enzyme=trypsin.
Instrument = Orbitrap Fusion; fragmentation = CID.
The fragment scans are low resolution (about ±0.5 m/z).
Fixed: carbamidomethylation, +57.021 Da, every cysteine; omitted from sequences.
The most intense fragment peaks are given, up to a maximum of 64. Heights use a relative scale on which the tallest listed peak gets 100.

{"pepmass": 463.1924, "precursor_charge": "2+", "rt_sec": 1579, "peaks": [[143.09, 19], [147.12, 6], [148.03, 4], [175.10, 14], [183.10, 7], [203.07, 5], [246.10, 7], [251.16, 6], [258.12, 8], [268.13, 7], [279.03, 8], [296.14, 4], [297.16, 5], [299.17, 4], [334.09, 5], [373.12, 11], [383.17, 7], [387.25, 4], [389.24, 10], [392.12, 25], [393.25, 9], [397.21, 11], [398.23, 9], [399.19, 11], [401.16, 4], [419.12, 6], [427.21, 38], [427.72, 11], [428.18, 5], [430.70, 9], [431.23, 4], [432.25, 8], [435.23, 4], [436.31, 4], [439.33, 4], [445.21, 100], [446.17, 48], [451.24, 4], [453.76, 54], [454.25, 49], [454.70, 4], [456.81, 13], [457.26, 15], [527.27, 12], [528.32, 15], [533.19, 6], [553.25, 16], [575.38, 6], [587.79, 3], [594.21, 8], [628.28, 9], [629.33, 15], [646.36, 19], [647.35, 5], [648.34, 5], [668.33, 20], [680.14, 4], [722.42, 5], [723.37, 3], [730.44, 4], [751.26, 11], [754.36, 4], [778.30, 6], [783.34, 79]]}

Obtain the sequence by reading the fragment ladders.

The precursor appears at m/z 463.1924 with charge 2+; its neutral mass is 924.370 Da.

y series, C-terminal end first, starting from the mass of water plus a proton (19.018):
y1 175.10: +156.08 = R
y2 246.10: +71.00 = A
y3 393.25: +147.15 = F
y4 553.25: +160.00 = C(+57.02)
y5 668.33: +115.08 = D
y6 783.34: +115.01 = D
What remains between the final y ion and the whole peptide (MH+)? 142.04 = possibly A + A

b series, N-terminal end first, starting from the mass of a proton (1.007):
b2 143.09: +142.08 = possibly A + A
b3 258.12: +115.03 = D
b4 373.12: +115.00 = D
b5 533.19: +160.07 = C(+57.02)
b6 680.14: +146.95 = F
b7 751.26: +71.12 = A
The whole peptide (MH+ - H2O) lies 156.11 above the last b ion, matching R

Combined: {142.08}DDCFAR. These steps give only the mass of each gap.

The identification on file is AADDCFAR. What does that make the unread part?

AA accounts for the 142.08 gap (calc. 142.074).
Its calculated mass is 924.376 Da, and the precursor gives 924.370.

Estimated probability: 99%
What each peak is:
783.34  y6
453.76  precursor-18^2
392.12  y6^2
668.33  y5
143.09  b2
553.25  y4
175.10  y1
427.72  y7^2
373.12  b4
751.26  b7
393.25  y3
258.12  b3
246.10  y2
533.19  b5
680.14  b6